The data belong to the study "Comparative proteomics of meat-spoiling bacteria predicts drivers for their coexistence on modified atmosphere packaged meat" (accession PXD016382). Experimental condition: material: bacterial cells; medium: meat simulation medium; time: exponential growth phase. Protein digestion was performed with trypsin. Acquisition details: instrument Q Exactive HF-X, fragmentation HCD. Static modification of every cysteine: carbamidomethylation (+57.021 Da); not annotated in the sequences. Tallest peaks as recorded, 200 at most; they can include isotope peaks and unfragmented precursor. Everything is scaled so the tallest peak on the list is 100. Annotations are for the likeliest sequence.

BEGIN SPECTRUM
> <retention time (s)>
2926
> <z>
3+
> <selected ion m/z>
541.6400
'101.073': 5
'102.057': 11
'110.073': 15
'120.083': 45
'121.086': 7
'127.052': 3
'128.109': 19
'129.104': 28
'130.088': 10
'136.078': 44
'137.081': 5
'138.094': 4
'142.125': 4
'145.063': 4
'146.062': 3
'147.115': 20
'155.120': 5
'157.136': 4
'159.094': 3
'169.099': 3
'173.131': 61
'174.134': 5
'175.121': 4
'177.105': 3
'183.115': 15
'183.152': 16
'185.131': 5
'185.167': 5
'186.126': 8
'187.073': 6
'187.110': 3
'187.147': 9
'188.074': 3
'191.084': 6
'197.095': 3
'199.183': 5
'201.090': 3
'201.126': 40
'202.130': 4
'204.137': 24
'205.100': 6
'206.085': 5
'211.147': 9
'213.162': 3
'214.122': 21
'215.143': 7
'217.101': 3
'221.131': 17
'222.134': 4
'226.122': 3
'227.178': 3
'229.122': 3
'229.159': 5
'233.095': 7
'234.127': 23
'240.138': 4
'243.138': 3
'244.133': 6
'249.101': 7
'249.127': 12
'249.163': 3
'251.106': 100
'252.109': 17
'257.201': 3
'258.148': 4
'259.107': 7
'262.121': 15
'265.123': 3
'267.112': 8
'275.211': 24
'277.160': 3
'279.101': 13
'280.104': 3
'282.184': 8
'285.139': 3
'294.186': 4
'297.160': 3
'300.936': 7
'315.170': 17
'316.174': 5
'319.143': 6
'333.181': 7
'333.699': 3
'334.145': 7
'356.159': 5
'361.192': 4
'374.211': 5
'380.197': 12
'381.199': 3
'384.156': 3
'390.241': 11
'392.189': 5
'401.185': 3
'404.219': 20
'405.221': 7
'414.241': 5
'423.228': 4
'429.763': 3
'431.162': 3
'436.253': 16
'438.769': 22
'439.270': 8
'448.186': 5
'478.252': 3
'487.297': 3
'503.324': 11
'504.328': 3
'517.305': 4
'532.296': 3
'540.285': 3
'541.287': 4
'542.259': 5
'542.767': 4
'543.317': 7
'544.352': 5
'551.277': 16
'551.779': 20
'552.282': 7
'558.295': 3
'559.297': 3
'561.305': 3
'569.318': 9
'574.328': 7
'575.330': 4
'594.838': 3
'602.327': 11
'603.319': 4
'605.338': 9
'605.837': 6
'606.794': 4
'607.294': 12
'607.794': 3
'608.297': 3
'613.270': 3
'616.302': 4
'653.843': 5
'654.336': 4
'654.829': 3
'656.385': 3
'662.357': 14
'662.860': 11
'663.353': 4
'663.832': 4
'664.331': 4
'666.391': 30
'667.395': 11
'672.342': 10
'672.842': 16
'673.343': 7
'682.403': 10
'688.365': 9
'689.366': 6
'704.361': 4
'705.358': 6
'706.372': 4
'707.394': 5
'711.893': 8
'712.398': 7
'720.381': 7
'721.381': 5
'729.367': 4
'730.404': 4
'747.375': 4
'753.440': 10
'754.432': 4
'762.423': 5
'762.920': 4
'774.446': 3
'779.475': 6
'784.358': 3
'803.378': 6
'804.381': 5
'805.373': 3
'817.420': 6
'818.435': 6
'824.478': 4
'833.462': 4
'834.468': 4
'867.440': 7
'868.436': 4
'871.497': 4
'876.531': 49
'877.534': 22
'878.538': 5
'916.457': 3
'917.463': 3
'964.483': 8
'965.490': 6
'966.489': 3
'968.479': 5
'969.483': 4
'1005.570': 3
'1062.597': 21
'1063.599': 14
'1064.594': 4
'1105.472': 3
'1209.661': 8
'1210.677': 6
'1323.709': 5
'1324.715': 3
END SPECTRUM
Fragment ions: 147.115 [y1], 275.211 [y2], 390.241 [y3], 503.324 [y4], 666.391 [y5], 333.699 [y5++], 779.475 [y6], 876.531 [y7], 438.769 [y7++], 1005.570 [y8], 1062.597 [y9], 1209.661 [y10], 605.338 [y10++], 1323.709 [y11], 662.357 [y11++], 711.893 [y12++], 762.423 [y13++], 201.126 [b2], 414.241 [b4], 561.305 [b5], 747.375 [b7], 129.104 [y1-H2O], 130.088 [y1-NH3], 257.201 [y2-H2O], 187.110 [y3-NH3++], 429.763 [y7-H2O++], 653.843 [y11-NH3++], 183.115 [b2-H2O], 282.184 [b3-H2O], 729.367 [b7-H2O], 173.131 [a2], 297.160 [int(TVN-H2O)], 315.170 [int(TVN)], 319.143 [int(NFG)], 334.145 [int(FGE)], 361.192 [int(VNF)], 374.211 [int(PIY)], 448.186 [int(NFGE)], 487.297 [int(PIYL)], 602.327 [int(PIYLD)], 102.057 [imm(E)], 120.083 [imm(F)], 136.078 [imm(Y)], 121.086 [imm(F) iso1], 137.081 [imm(Y) iso1], 174.134 [a2 iso1], 202.130 [b2 iso1], 316.174 [int(TVN) iso1], 439.270 [y7++ iso1], 504.328 [y4 iso1], 605.837 [y10++ iso1], 662.860 [y11++ iso1], 667.395 [y5 iso1], 712.398 [y12++ iso1], 762.920 [y13++ iso1], 877.534 [y7 iso1], 878.538 [y7 iso2], 1063.599 [y9 iso1], 1064.594 [y9 iso2], 1324.715 [y11 iso1]
Proposed sequence: VTVNFGEPIYLDKK (very strong)
Theoretical neutral mass: 1621.8716 Da | Intensity explained: 43% | Cleavages seen: 13 of 13 | Source protein: 1-acyl-sn-glycerol-3-phosphate acyltransferase (RAK27_05735, A0AAW9JXD2)
Further peaks fit a co-eluting peptide: DYLEHFENGLAEGK (3+), giving 204.137 [y2], 279.101 [b2], 333.181 [y3], 392.189 [b3], 404.219 [y4], 517.305 [y5], 574.328 [y6], 817.420 [y8], 964.483 [y9], 1105.472 [b9]